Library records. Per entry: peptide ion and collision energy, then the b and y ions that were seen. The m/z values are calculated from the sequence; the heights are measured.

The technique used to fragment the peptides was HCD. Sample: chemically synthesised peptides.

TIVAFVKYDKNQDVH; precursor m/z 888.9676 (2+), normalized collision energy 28
m_z: 156.08; rel: 1000; ann: y1+,
m_z: 215.14; rel: 380; ann: b2+,
m_z: 255.15; rel: 402; ann: y2+,
m_z: 314.21; rel: 280; ann: b3+,
m_z: 370.17; rel: 129; ann: y3+,
m_z: 385.24; rel: 235; ann: b4+,
m_z: 532.31; rel: 120; ann: b5+,
m_z: 696.85; rel: 140; ann: y11++,
m_z: 732.37; rel: 224; ann: y12++,
m_z: 740.37; rel: 216; ann: y6+,
m_z: 761.90; rel: 198; ann: b13++,
m_z: 781.90; rel: 295; ann: y13++,
m_z: 811.43; rel: 186; ann: b14++,
m_z: 1018.46; rel: 216; ann: y8+,
m_z: 1146.55; rel: 329; ann: y9+,
m_z: 1245.62; rel: 233; ann: y10+,
m_z: 1463.73; rel: 176; ann: y12+,
m_z: 1621.86; rel: 404; ann: b14+

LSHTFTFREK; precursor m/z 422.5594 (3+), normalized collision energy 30
m_z: 147.11; rel: 255; ann: y1+,
m_z: 201.12; rel: 177; ann: b2+,
m_z: 290.17; rel: 52; ann: y4++,
m_z: 338.18; rel: 121; ann: b3+,
m_z: 340.69; rel: 68; ann: y5++,
m_z: 414.22; rel: 92; ann: y6++,
m_z: 432.26; rel: 71; ann: y3+,
m_z: 439.23; rel: 55; ann: b4+,
m_z: 464.75; rel: 261; ann: y7++,
m_z: 533.28; rel: 592; ann: y8++,
m_z: 560.28; rel: 123; ann: b9++,
m_z: 576.79; rel: 1000; ann: y9++,
m_z: 579.32; rel: 205; ann: y4+,
m_z: 586.30; rel: 44; ann: b5+,
m_z: 680.37; rel: 306; ann: y5+,
m_z: 687.35; rel: 50; ann: b6+,
m_z: 827.44; rel: 195; ann: y6+,
m_z: 928.49; rel: 290; ann: y7+

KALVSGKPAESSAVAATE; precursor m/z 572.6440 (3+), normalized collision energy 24
m_z: 148.06; rel: 503; ann: y1+,
m_z: 200.14; rel: 15; ann: b2+,
m_z: 249.11; rel: 671; ann: y2+,
m_z: 313.22; rel: 16; ann: b3+,
m_z: 320.15; rel: 47; ann: y3+,
m_z: 391.18; rel: 32; ann: y4+,
m_z: 412.29; rel: 93; ann: b4+,
m_z: 491.29; rel: 18; ann: b10++,
m_z: 499.32; rel: 19; ann: b5+,
m_z: 561.29; rel: 59; ann: y6+,
m_z: 578.32; rel: 14; ann: b12++,
m_z: 613.84; rel: 166; ann: b13++,
m_z: 663.37; rel: 363; ann: b14++,
m_z: 684.44; rel: 36; ann: b7+,
m_z: 698.89; rel: 712; ann: b15++,
m_z: 734.41; rel: 1000; ann: b16++,
m_z: 784.94; rel: 364; ann: b17++

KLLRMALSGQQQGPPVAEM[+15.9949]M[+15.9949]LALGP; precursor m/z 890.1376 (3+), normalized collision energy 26
m_z: 116.07; rel: 469; ann: y1+,
m_z: 173.09; rel: 1000; ann: y2+,
m_z: 286.18; rel: 156; ann: y3+,
m_z: 457.29; rel: 76; ann: b8++,
m_z: 677.88; rel: 73; ann: b12++,
m_z: 706.40; rel: 90; ann: b13++,
m_z: 852.98; rel: 288; ann: b16++,
m_z: 888.50; rel: 136; ann: b17++,
m_z: 953.02; rel: 108; ann: b18++,
m_z: 1026.54; rel: 202; ann: b19++,
m_z: 1100.06; rel: 246; ann: b20++,
m_z: 1156.60; rel: 172; ann: b21++,
m_z: 1192.12; rel: 323; ann: b22++

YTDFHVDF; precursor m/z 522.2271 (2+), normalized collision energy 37
m_z: 166.09; rel: 807; ann: y1+,
m_z: 265.12; rel: 314; ann: b2+,
m_z: 281.11; rel: 313; ann: y2+,
m_z: 380.15; rel: 141; ann: b3+,
m_z: 517.24; rel: 1000; ann: y4+,
m_z: 527.21; rel: 134; ann: b4+,
m_z: 664.31; rel: 425; ann: y5+,
m_z: 779.34; rel: 342; ann: y6+,
m_z: 878.37; rel: 36; ann: b7+,
m_z: 880.38; rel: 360; ann: y7+

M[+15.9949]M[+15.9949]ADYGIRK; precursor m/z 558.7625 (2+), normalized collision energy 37
m_z: 147.11; rel: 276; ann: y1+,
m_z: 295.08; rel: 309; ann: b2+,
m_z: 303.21; rel: 88; ann: y2+,
m_z: 318.70; rel: 72; ann: y5++,
m_z: 366.12; rel: 63; ann: b3+,
m_z: 473.32; rel: 434; ann: y4+,
m_z: 485.24; rel: 86; ann: y8++,
m_z: 636.38; rel: 992; ann: y5+,
m_z: 751.41; rel: 609; ann: y6+,
m_z: 822.45; rel: 1000; ann: y7+,
m_z: 969.48; rel: 68; ann: y8+

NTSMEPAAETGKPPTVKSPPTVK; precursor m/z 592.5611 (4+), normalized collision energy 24
m_z: 216.10; rel: 376; ann: b2+,
m_z: 303.13; rel: 31; ann: b3+,
m_z: 378.73; rel: 13; ann: y7++,
m_z: 479.62; rel: 23; ann: y14+++,
m_z: 522.63; rel: 9; ann: y15+++,
m_z: 541.33; rel: 15; ann: y5+,
m_z: 546.31; rel: 39; ann: y16+++,
m_z: 563.21; rel: 24; ann: b5+,
m_z: 575.85; rel: 78; ann: y11++,
m_z: 580.63; rel: 12; ann: b17+++,
m_z: 602.34; rel: 1000; ann: y18+++,
m_z: 628.37; rel: 29; ann: y6+,
m_z: 645.36; rel: 237; ann: y19+++,
m_z: 668.40; rel: 64; ann: y13++,
m_z: 689.04; rel: 253; ann: y20+++,
m_z: 718.05; rel: 769; ann: y21+++,
m_z: 718.93; rel: 88; ann: y14++,
m_z: 741.04; rel: 40; ann: b22+++,
m_z: 751.73; rel: 38; ann: y22+++,
m_z: 783.45; rel: 86; ann: y15++,
m_z: 818.97; rel: 56; ann: y16++,
m_z: 854.49; rel: 35; ann: y17++,
m_z: 903.01; rel: 262; ann: y18++,
m_z: 967.53; rel: 27; ann: y19++,
m_z: 1150.68; rel: 12; ann: y11+

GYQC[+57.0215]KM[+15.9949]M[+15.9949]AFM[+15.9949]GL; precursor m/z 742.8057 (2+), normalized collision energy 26
m_z: 132.10; rel: 28; ann: y1+,
m_z: 189.12; rel: 127; ann: y2+,
m_z: 221.09; rel: 264; ann: b2+,
m_z: 336.16; rel: 1000; ann: y3+,
m_z: 349.15; rel: 288; ann: b3+,
m_z: 466.18; rel: 79; ann: b7++,
m_z: 483.23; rel: 370; ann: y4+,
m_z: 501.70; rel: 316; ann: b8++,
m_z: 509.18; rel: 172; ann: b4+,
m_z: 554.26; rel: 123; ann: y5+,
m_z: 568.73; rel: 49; ann: y9++,
m_z: 575.23; rel: 455; ann: b9++,
m_z: 632.76; rel: 417; ann: y10++,
m_z: 637.28; rel: 88; ann: b5+,
m_z: 648.75; rel: 564; ann: b10++,
m_z: 677.26; rel: 213; ann: b11++,
m_z: 701.30; rel: 89; ann: y6+,
m_z: 714.29; rel: 51; ann: y11++,
m_z: 784.31; rel: 150; ann: b6+,
m_z: 848.34; rel: 98; ann: y7+,
m_z: 931.35; rel: 217; ann: b7+,
m_z: 976.43; rel: 220; ann: y8+,
m_z: 1002.38; rel: 442; ann: b8+,
m_z: 1136.46; rel: 430; ann: y9+,
m_z: 1149.45; rel: 488; ann: b9+,
m_z: 1264.52; rel: 62; ann: y10+,
m_z: 1296.49; rel: 20; ann: b10+,
m_z: 1353.51; rel: 12; ann: b11+

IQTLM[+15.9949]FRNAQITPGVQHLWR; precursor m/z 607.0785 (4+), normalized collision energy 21
m_z: 175.12; rel: 32; ann: y1+,
m_z: 242.15; rel: 324; ann: b2+,
m_z: 343.20; rel: 42; ann: b3+,
m_z: 361.20; rel: 29; ann: y2+,
m_z: 496.77; rel: 72; ann: y8++,
m_z: 546.29; rel: 72; ann: b9++,
m_z: 547.30; rel: 95; ann: y9++,
m_z: 603.32; rel: 223; ann: b5+,
m_z: 603.84; rel: 48; ann: y10++,
m_z: 608.33; rel: 53; ann: y15+++,
m_z: 610.32; rel: 76; ann: b10++,
m_z: 611.34; rel: 42; ann: y4+,
m_z: 657.34; rel: 53; ann: y16+++,
m_z: 667.87; rel: 32; ann: y11++,
m_z: 689.04; rel: 33; ann: b18+++,
m_z: 695.04; rel: 119; ann: y17+++,
m_z: 703.39; rel: 33; ann: y12++,
m_z: 717.38; rel: 54; ann: b12++,
m_z: 728.72; rel: 1000; ann: y18+++,
m_z: 771.41; rel: 146; ann: y19+++,
m_z: 838.46; rel: 25; ann: y14++,
m_z: 838.47; rel: 25; ann: y6+,
m_z: 843.95; rel: 38; ann: b15++,
m_z: 992.54; rel: 69; ann: y8+,
m_z: 1092.58; rel: 25; ann: y18++

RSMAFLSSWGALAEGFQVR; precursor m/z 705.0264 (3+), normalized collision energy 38
m_z: 175.12; rel: 496; ann: y1+,
m_z: 402.25; rel: 77; ann: y3+,
m_z: 549.31; rel: 68; ann: y4+,
m_z: 562.27; rel: 78; ann: b10++,
m_z: 593.29; rel: 327; ann: b5+,
m_z: 606.34; rel: 846; ann: y5+,
m_z: 735.38; rel: 609; ann: y6+,
m_z: 793.40; rel: 320; ann: b7+,
m_z: 806.42; rel: 1000; ann: y7+,
m_z: 880.43; rel: 343; ann: b8+,
m_z: 919.50; rel: 333; ann: y8+,
m_z: 990.54; rel: 87; ann: y9+,
m_z: 1047.56; rel: 358; ann: y10+,
m_z: 1123.54; rel: 239; ann: b10+,
m_z: 1194.57; rel: 240; ann: b11+

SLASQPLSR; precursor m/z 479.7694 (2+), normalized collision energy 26
m_z: 175.12; rel: 39; ann: y1+,
m_z: 201.12; rel: 1000; ann: b2+,
m_z: 236.65; rel: 16; ann: y4++,
m_z: 262.15; rel: 57; ann: y2+,
m_z: 272.16; rel: 312; ann: b3+,
m_z: 300.68; rel: 26; ann: y5++,
m_z: 344.19; rel: 26; ann: y6++,
m_z: 359.19; rel: 71; ann: b4+,
m_z: 375.24; rel: 21; ann: y3+,
m_z: 379.71; rel: 74; ann: y7++,
m_z: 436.25; rel: 35; ann: y8++,
m_z: 472.29; rel: 933; ann: y4+,
m_z: 487.25; rel: 38; ann: b5+,
m_z: 600.35; rel: 160; ann: y5+,
m_z: 687.38; rel: 491; ann: y6+,
m_z: 758.42; rel: 1000; ann: y7+,
m_z: 784.42; rel: 1; ann: b8+,
m_z: 871.50; rel: 4; ann: y8+

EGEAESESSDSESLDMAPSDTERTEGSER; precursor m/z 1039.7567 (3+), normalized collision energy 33
m_z: 175.12; rel: 311; ann: y1+,
m_z: 187.07; rel: 346; ann: b2+,
m_z: 316.11; rel: 96; ann: b3+,
m_z: 387.15; rel: 125; ann: b4+,
m_z: 417.71; rel: 45; ann: y7++,
m_z: 448.22; rel: 271; ann: y4+,
m_z: 516.19; rel: 40; ann: b5+,
m_z: 532.75; rel: 202; ann: y9++,
m_z: 603.23; rel: 113; ann: b6+,
m_z: 678.31; rel: 65; ann: y6+,
m_z: 682.31; rel: 798; ann: y12++,
m_z: 717.83; rel: 378; ann: y13++,
m_z: 783.35; rel: 1000; ann: y14++,
m_z: 840.86; rel: 265; ann: y15++,
m_z: 897.40; rel: 160; ann: y16++,
m_z: 940.92; rel: 387; ann: y17++,
m_z: 1005.44; rel: 209; ann: y18++,
m_z: 1048.96; rel: 563; ann: y19++,
m_z: 1064.50; rel: 246; ann: y9+,
m_z: 1106.47; rel: 222; ann: y20++,
m_z: 1149.98; rel: 395; ann: y21++,
m_z: 1193.50; rel: 118; ann: y22++,
m_z: 1258.02; rel: 367; ann: y23++